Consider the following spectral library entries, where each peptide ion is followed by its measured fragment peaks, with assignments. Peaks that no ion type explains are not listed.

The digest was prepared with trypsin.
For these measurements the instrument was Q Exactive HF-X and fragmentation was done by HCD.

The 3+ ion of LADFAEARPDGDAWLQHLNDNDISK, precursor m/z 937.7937
110.073	372	imm. H
129.104	623	y1-H2O
130.088	331	y1-NH3
147.115	672	y1
157.135	286	a2
159.094	491	imm. W
234.148	999	y2
300.160	310	b3
347.233	365	y3
528.267	463	y9^2
576.308	317	y5
777.401	329	y13^2
777.902	347	y13^2 isotope
805.377	436	y7
874.452	288	b8
918.465	428	y8
932.130	341	precursor-NH3^3
1055.522	477	y9
1183.576	324	y10
1233.089	253	b22^2
1258.596	303	b12
1329.618	256	b13
Probability: 99%

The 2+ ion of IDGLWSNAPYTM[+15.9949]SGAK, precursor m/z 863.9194
129.104	62	y1-H2O
147.115	87	y1
159.094	446	imm. W
201.126	60	a2
229.121	160	b2
258.149	58	a3
275.175	54	y3
286.143	999	b3
362.211	103	y4
371.233	434	a4
388.165	53	internal-WSN
399.229	203	b4
444.228	58	internal-GLWS
459.204	69	internal-WSNA
472.224	219	internal-DGLW
509.242	44	y5
546.295	52	y6-CH4SO
557.317	118	a5
585.313	190	b5
610.292	116	y6
654.327	56	b6-H2O
672.342	55	b6
773.359	48	y7
806.414	342	y8-CH4SO
840.406	52	b8-NH3
852.404	48	y8-H2O
855.407	58	precursor-NH3^2
857.428	86	b8
870.413	939	y8
877.453	125	y9-CH4SO
941.452	281	y9
991.496	103	y10-CH4SO
1055.497	205	y10
1078.528	227	y11-CH4SO
1125.508	49	y11-NH3
1142.528	513	y11
1264.612	135	y12-CH4SO
1328.614	245	y12
1329.614	251	y12 isotope
Probability: 99%

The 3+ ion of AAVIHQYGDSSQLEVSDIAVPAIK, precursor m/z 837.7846
101.072	64	imm. Q
129.104	40	y1-H2O
130.088	34	y1-NH3
136.078	67	imm. Y
143.083	32	b2
147.115	85	y1
169.099	80	internal-PA
197.131	28	internal-VP
201.125	38	internal-EV-CO
215.142	28	internal-LE-CO
216.101	54	internal-SQ
229.121	29	internal-EV
242.153	81	b3
243.136	103	internal-LE
260.200	75	y2
282.185	74	internal-PAI
300.158	30	internal-DIA
316.154	30	internal-EVS
387.189	54	internal-SDIA
428.292	999	y4
478.240	34	b9^2
492.302	43	b5
521.758	61	b10^2
527.362	136	y5
556.270	56	b11-H2O^2
598.400	214	y6
629.304	127	b12^2
685.847	120	b13^2
711.486	101	y7
741.862	34	b14-NH3^2
750.369	102	b14^2
783.426	86	b7
799.903	32	b15^2
826.515	133	y8
913.547	355	y9
955.474	92	b9
1012.618	169	y10
1024.504	30	b10-H2O
1042.507	68	b10
1111.526	50	b11-H2O
1129.540	56	b11
1141.663	129	y11
1239.594	49	b12-H2O
1254.741	38	y12
1257.599	150	b12
1370.688	54	b13
1499.738	41	b14
Probability: 99%

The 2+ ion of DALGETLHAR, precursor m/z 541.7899
110.073	120	imm. H
159.079	234	a2
175.121	260	y1
187.074	352	b2
246.159	78	y2
392.218	268	y7^2
448.757	209	y8^2
496.302	107	y4
597.355	231	y5
726.400	150	y6
765.409	135	y7-H2O
783.424	999	y7
896.510	166	y8
Probability: 99%

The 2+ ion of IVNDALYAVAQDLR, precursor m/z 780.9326
136.078	48	imm. Y
175.121	161	y1
185.167	570	a2
213.163	385	b2
214.120	42	internal-VN
230.080	172	internal-ND
288.207	440	y2
300.160	87	internal-DAL
301.118	376	internal-NDA
327.207	70	b3
329.150	93	internal-VND
348.197	46	internal-ALY
400.186	129	internal-VNDA
403.236	88	y3
414.203	296	internal-NDAL
442.236	141	b4
468.256	85	y8^2
485.278	73	a5
496.246	91	b5-NH3
513.273	224	b5
531.297	126	y4
602.333	422	y5
609.333	35	b6-NH3
701.403	342	y6
771.931	65	precursor-H2O^2
772.441	682	y7
935.507	999	y8
1048.591	489	y9
1119.628	194	y10
1234.658	139	y11
1348.701	297	y12
Probability: 99%

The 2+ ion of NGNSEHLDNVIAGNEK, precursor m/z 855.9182
129.104	125	y1-H2O
147.114	212	y1
172.074	77	b2
201.126	420	internal-LD-CO
229.122	144	internal-LD
258.148	86	y2-H2O
276.159	150	y2
286.118	71	b3
390.203	106	y3
447.226	460	y4
518.263	709	y5
605.327	144	y11^2
611.266	74	a6
622.238	74	b6-NH3
631.350	302	y6
639.258	315	b6
713.362	88	y13^2
752.343	221	b7
770.383	117	y14^2
798.898	125	y15^2
844.460	161	y8
846.916	160	precursor-H2O^2
847.404	999	precursor-NH3^2
867.368	133	b8
959.492	323	y9
981.417	112	b9
1072.581	269	y10
1080.482	349	b10
1176.537	63	b11-NH3
1193.572	282	b11
1209.635	261	y11
1264.613	168	b12
1321.637	111	b13
1338.687	73	y12
Probability: 99%